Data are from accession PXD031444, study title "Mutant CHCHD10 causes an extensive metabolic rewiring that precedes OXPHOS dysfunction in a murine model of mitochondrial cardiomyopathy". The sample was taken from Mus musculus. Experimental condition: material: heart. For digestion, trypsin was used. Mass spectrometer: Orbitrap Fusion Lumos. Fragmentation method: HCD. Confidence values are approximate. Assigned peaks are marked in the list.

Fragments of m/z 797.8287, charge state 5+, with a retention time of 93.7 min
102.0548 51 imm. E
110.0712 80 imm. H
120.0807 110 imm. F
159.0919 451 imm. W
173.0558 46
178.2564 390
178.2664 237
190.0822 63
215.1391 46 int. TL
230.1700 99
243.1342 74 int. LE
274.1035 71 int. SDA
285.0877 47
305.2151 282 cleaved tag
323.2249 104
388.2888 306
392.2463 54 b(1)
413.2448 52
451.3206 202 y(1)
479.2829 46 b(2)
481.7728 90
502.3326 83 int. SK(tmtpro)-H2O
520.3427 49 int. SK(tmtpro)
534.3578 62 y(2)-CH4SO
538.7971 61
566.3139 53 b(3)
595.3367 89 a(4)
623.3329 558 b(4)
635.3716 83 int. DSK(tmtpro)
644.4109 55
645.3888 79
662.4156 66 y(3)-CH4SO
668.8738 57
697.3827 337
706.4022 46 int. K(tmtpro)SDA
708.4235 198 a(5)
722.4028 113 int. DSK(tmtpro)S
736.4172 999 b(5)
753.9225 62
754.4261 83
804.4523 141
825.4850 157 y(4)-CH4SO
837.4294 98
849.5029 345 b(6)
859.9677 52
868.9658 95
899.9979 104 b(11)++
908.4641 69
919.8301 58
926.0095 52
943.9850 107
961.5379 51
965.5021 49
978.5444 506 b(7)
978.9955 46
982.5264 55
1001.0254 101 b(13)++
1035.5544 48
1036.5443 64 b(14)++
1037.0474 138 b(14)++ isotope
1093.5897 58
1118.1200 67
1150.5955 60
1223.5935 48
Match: (tmtpro)-SSSGLLEWDSK(tmtpro)SDALETLGFLNHYQM(ox)K(tmtpro)
Confidence: 90%
Chemical formula: C159[13C]21H281N37[15N]6O55S
Monoisotopic mass: 3984.0761 Da
Precursor error: +7.8 ppm
Cleavages seen: 11 of 26
Organism: Mus musculus